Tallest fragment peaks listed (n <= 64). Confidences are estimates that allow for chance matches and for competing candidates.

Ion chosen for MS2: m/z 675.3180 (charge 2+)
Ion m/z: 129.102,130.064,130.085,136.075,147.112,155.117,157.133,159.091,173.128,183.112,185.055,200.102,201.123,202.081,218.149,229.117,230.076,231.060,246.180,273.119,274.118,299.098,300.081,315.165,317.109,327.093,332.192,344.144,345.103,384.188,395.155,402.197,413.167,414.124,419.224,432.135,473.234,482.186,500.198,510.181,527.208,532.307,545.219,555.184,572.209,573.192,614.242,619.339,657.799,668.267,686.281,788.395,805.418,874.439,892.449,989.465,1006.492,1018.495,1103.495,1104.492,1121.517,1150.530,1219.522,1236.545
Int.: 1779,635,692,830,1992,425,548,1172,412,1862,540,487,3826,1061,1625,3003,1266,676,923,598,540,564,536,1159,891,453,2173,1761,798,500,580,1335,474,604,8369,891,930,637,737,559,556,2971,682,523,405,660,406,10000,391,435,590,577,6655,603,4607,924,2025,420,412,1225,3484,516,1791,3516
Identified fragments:
| m/z | ion |
|---|---|
| 147.112 | y1 +K |
| 218.149 | y2 +A |
| 332.192 | y3 +N |
| 419.224 | y4 +S |
| 532.307 | y5 +I |
| 619.339 | y6 +S |
| 805.418 | y7 +W |
| 892.449 | y8 +S |
| 1006.492 | y9 +N |
| 1121.517 | y10 +D |
| 1236.545 | y11 +D |
| 229.117 | b2 +LD |
| 344.144 | b3 +D |
| 545.219 | b5 +NS |
| 129.102 | y1-H2O |
| 130.085 | y1-NH3 |
| 315.165 | y3-NH3 |
| 402.197 | y4-NH3 |
| 788.395 | y7-NH3 |
| 874.439 | y8-H2O |
| 989.465 | y9-NH3 |
| 1104.492 | y10-NH3 |
| 1219.522 | y11-NH3 |
| 527.208 | b5-H2O |
| 201.123 | a2 |
| 202.081 | int. NS |
| 230.076 | int. DN |
| 231.060 | int. DD |
| 273.119 | int. SNA |
| 274.118 | int. SW |
| 299.098 | int. DNS-H2O |
| 317.109 | int. DNS |
| 345.103 | int. DDN |
| 432.135 | int. DDNS |
| 159.091 | imm(W) |
Hits: {"LDDNSWSISNAK": "99%"}
Monoisotopic mass: 1348.6259 Da; Error: -3.3 ppm; Backbone bonds with an ion: 11 of 11; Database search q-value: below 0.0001; Observed mass: 1348.621 Da

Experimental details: This sample is of Flavobacterium johnsoniae UW101 origin. The proteins had been digested by trypsin. Measurements were performed with Orbitrap Fusion Lumos as the instrument.